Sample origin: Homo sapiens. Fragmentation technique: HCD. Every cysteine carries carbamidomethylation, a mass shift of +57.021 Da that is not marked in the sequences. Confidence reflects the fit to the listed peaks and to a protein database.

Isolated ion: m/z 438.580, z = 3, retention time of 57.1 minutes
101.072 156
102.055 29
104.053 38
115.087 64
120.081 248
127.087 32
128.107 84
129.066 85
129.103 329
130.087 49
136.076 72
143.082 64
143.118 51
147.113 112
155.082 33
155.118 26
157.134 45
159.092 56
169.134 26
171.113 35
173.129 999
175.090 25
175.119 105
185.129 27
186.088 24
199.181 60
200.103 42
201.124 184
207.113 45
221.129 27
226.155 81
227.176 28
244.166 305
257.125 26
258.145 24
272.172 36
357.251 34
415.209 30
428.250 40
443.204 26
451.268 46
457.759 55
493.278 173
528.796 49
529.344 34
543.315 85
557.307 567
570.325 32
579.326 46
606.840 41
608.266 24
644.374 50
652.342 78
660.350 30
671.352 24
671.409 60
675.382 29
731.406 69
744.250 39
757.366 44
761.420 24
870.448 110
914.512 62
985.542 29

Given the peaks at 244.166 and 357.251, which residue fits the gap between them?
Delta = 113.085; match: leucine or isoleucine (L/I) (residue mass 113.084).

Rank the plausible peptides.
TVGAAGWKGELPK
ID confidence: 0.99

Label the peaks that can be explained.
101.07 [int. GA-CO], 102.06 [Imm-E], 115.09 [int. AA-CO], 129.07 [int. GA], 129.10 [y_1-H2O], 130.09 [y_1-NH3], 143.08 [int. AA], 147.11 [y_1], 159.09 [Imm-W], 173.13 [a_2], 200.10 [int. GAA], 201.12 [b_2], 226.16 [y_2-H2O], 244.17 [y_2], 257.13 [int. GAAG], 258.15 [b_3], 357.25 [y_3], 428.25 [int. KGEL], 457.76 [y_8++], 493.28 [y_9++], 528.80 [y_10++], 543.32 [y_5], 557.31 [y_11++], 606.84 [y_12++], 671.41 [y_6], 914.51 [y_8], 985.54 [y_9]